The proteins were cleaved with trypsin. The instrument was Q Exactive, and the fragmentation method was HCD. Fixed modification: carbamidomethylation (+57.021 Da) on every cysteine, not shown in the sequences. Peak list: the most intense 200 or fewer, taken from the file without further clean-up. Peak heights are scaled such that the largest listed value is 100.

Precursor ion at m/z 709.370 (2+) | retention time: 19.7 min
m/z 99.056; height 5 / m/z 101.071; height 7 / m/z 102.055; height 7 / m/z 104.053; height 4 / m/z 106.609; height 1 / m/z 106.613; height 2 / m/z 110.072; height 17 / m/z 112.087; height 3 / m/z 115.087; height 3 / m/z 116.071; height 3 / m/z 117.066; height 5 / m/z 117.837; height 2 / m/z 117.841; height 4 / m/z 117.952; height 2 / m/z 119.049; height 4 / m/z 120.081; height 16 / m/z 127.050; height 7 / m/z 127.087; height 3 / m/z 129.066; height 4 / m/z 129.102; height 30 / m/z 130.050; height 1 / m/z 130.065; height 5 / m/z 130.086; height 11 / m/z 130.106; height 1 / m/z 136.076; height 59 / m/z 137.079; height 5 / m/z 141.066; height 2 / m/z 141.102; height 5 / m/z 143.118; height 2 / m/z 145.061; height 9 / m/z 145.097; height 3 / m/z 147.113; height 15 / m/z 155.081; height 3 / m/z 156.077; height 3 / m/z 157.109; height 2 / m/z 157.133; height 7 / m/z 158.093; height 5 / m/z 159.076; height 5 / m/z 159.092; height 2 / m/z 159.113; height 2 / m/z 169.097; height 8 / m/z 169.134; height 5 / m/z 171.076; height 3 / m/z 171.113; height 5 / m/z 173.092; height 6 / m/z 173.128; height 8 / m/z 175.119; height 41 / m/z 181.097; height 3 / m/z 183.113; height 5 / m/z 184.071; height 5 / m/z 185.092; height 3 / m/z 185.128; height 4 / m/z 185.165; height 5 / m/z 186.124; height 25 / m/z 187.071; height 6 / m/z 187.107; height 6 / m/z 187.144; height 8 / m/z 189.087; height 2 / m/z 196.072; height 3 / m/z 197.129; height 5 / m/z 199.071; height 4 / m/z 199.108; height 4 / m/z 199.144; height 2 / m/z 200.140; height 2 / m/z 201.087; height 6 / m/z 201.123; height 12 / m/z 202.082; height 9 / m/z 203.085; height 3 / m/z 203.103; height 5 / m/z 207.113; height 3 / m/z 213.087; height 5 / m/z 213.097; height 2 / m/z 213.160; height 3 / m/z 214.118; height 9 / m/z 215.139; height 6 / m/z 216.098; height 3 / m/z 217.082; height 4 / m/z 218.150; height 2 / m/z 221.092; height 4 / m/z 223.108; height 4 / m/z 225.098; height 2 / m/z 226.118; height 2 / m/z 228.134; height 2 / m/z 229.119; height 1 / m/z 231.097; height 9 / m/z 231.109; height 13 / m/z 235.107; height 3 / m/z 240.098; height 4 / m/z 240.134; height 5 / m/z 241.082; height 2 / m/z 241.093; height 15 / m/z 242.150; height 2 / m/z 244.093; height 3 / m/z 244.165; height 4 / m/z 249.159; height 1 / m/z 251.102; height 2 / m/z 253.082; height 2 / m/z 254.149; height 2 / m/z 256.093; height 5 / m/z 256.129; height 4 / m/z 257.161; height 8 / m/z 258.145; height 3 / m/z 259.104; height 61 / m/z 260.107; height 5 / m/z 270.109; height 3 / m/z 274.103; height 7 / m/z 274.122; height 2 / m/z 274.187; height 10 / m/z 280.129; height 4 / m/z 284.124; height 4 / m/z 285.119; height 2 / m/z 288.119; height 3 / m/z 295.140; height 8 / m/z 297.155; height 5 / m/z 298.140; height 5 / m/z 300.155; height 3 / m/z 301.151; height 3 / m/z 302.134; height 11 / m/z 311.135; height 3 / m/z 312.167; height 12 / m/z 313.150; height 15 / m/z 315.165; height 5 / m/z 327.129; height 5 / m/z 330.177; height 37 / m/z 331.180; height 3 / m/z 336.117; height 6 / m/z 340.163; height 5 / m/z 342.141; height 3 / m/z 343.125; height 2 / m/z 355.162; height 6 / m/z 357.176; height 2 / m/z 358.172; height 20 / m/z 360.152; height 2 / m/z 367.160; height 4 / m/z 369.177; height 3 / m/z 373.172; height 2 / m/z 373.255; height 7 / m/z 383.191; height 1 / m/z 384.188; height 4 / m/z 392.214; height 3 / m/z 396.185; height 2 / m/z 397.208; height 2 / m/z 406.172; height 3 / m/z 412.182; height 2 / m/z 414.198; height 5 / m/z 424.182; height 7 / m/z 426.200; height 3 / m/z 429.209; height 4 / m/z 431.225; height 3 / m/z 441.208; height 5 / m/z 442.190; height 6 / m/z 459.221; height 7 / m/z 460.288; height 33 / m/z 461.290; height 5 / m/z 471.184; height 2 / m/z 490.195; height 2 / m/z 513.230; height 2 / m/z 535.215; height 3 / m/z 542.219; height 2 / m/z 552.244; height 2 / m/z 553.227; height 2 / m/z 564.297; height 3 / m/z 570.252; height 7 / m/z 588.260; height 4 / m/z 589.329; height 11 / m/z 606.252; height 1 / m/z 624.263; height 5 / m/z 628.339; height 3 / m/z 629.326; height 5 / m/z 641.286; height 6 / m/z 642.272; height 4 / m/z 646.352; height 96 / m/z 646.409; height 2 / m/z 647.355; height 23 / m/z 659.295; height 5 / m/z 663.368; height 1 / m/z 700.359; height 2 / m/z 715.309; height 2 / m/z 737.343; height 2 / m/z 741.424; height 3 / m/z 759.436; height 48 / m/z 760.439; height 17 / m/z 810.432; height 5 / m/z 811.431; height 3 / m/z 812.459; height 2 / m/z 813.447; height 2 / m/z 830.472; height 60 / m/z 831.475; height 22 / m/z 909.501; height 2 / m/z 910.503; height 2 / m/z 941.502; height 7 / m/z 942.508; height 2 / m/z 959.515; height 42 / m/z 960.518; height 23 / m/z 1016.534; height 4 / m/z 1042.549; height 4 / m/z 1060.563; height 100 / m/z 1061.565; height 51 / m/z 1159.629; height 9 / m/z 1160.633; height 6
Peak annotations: 175.119 is y1, 274.187 is y2, 373.255 is y3, 460.288 is y4, 589.329 is y5, 646.352 is y6, 759.436 is y7, 830.472 is y8, 959.515 is y9, 1060.563 is y10, 1159.629 is y11, 145.061 is b2, 259.104 is b3, 358.172 is b4, 459.221 is b5, 588.260 is b6, 659.295 is b7, 157.109 is y1-H2O, 158.093 is y1-NH3, 257.161 is y2-NH3, 628.339 is y6-H2O, 629.326 is y6-NH3, 741.424 is y7-H2O, 812.459 is y8-H2O, 813.447 is y8-NH3, 941.502 is y9-H2O, 1042.549 is y10-H2O, 127.050 is b2-H2O, 241.093 is b3-H2O, 340.163 is b4-H2O, 441.208 is b5-H2O, 442.190 is b5-NH3, 570.252 is b6-H2O, 641.286 is b7-H2O, 642.272 is b7-NH3, 117.066 is a2, 231.109 is a3, 330.177 is a4, 431.225 is a5, 700.359 is p-H2O++, 143.118 is internal-IG-CO, 157.133 is internal-AI-CO, 159.076 is internal-GE-CO, 159.113 is internal-SV-CO, 169.097 is internal-SV-H2O, 171.113 is internal-IG, 173.092 is internal-EA-CO, 173.128 is internal-VT-CO, 183.113 is internal-VT-H2O, 184.071 is internal-SN-H2O, 185.128 is internal-AI, 186.124 is internal-NV-CO, 187.071 is internal-GE, 187.107 is internal-SV, 189.087 is internal-ES-CO, 199.071 is internal-ES-H2O, 199.144 is internal-VV, 201.087 is internal-EA, 201.123 is internal-VT, 202.082 is internal-SN, 203.103 is internal-TE-CO, 213.087 is internal-TE-H2O, 214.118 is internal-NV, 217.082 is internal-ES, 231.097 is internal-TE, 242.150 is internal-AIG, 256.093 is internal-GES-H2O, 274.103 is internal-GES, 284.124 is internal-TEA-H2O, 297.155 is internal-NVT-H2O, 300.155 is internal-IGE, 301.151 is internal-SNV, 302.134 is internal-TEA, 315.165 is internal-NVT, 373.172 is internal-GESV, 102.055 is imm E, 112.087 is imm R-NH3, 203.085 is internal-SN iso1, 260.107 is b3 iso1, 331.180 is a4 iso1, 461.290 is y4 iso1, 647.355 is y6 iso1, 760.439 is y7 iso1, 831.475 is y8 iso1, 942.508 is y9-H2O iso1, 960.518 is y9 iso1, 1061.565 is y10 iso1, 1160.633 is y11 iso1
Assignment: GSNVTEAIGESVVR (prob. 99%)
Modifications: none
Calculated monoisotopic mass: 1416.7209 Da
Explained intensity: 69%
Bonds covered: 12 of 13
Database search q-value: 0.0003
Observed mass: 1416.725 Da